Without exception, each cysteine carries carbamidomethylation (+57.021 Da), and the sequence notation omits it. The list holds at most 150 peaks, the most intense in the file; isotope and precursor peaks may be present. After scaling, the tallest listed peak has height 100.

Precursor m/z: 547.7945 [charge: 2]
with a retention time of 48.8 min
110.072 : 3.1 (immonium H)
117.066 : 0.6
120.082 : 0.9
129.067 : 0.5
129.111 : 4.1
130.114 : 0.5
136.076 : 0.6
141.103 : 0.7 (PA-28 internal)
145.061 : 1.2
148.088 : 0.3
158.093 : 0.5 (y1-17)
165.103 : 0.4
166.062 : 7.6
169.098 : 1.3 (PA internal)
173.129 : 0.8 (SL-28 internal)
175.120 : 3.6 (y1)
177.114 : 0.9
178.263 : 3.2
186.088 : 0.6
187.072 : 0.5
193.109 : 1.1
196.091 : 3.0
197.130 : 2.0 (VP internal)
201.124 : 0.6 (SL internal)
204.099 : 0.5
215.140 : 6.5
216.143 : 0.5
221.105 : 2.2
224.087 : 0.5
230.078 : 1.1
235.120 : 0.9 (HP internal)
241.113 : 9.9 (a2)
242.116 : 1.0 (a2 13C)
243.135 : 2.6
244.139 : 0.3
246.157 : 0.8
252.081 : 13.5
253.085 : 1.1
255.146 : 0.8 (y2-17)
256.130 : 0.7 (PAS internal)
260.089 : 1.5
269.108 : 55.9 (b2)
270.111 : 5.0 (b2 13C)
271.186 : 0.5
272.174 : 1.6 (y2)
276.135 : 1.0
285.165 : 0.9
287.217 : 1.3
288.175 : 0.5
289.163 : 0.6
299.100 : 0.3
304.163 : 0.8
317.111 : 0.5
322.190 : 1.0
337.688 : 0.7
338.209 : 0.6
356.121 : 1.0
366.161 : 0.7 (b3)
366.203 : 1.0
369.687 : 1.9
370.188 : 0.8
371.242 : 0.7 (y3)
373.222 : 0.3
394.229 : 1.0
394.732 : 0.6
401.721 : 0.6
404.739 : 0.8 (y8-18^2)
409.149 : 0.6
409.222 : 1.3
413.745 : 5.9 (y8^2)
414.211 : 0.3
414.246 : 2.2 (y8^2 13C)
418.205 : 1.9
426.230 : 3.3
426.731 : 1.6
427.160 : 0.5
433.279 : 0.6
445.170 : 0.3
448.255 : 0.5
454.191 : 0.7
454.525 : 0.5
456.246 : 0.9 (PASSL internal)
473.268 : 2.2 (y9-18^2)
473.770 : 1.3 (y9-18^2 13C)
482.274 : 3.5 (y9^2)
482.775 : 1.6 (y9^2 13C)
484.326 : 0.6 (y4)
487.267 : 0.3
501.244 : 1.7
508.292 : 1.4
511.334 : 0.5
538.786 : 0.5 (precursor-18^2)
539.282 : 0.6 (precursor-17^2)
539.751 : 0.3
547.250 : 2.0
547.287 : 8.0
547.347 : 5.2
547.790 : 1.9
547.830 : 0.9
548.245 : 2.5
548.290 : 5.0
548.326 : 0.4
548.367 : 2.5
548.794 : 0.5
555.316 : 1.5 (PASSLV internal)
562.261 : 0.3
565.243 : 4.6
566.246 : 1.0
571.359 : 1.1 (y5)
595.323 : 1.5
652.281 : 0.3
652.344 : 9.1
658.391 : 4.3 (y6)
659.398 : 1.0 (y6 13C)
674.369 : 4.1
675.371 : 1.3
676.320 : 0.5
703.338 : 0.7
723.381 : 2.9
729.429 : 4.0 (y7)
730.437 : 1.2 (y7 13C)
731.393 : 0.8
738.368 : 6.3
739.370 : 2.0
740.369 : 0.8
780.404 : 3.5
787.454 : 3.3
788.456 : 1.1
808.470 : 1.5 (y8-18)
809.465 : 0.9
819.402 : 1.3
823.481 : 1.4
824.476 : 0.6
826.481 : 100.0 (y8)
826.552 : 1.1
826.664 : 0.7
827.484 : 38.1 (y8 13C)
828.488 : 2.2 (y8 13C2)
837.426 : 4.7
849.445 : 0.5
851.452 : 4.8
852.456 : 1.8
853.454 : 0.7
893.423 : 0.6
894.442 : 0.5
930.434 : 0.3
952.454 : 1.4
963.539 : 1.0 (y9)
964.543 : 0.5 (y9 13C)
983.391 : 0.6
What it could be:
* MHPASSLVPR, confident
Precursor error: +3.8 ppm
Share of listed intensity explained: 59%
Bonds covered: 9 of 9
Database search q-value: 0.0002
From protein: Cytochrome P450 monooxygenase protein (RHE_PD00249, Q8KLD6)

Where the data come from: The analysed material came from Rhizobium etli CFN 42. The sample: strain: CFN42; material: bacteroids from root nodules; setting: symbiosis with Phaseolus vulgaris; time: 18 days post-inoculation. Protein cleavage by trypsin. Note that the data were acquired on LTQ with HCD fragmentation.